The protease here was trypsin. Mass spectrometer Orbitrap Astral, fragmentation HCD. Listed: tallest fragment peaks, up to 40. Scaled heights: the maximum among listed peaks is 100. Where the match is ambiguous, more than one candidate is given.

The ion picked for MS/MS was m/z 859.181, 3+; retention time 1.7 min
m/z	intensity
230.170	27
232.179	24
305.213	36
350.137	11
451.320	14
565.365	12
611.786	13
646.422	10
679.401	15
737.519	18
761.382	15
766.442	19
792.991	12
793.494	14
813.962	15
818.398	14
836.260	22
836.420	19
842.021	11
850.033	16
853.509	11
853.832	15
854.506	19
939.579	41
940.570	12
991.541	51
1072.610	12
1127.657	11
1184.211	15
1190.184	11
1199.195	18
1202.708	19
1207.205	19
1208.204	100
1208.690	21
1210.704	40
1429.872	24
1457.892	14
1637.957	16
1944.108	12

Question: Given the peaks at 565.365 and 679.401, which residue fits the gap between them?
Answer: The observed gap, 114.036, agrees with the residue mass of asparagine (N), 114.043.

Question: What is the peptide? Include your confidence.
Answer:
- [TMTpro]-K[TMTpro]SDGGVK[TMTpro]PQSNNK[TMTpro] - 99%

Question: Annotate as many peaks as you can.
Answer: 305.213 tag ion; 451.320 y1; 565.365 y2; 646.422 internal-GGVK[TMTpro]; 679.401 y3; 737.519 b1; 766.442 y4; 792.991 b7²⁺; 793.494 b7²⁺ iso1; 853.509 parent-NH3³⁺; 939.579 b3; 940.570 b10-NH3²⁺; 991.541 y6

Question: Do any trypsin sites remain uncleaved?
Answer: 1, after K1.

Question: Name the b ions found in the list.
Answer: b1, b3 and b7.

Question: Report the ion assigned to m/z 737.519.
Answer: The ion b1 gives the peak at m/z 737.519; it corresponds to the first residue (K), charge 1+.

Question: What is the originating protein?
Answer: Isoform 9 of Calcium/calmodulin-dependent protein kinase type II subunit gamma (CAMK2G, Q13555-9), residues 324 to 336.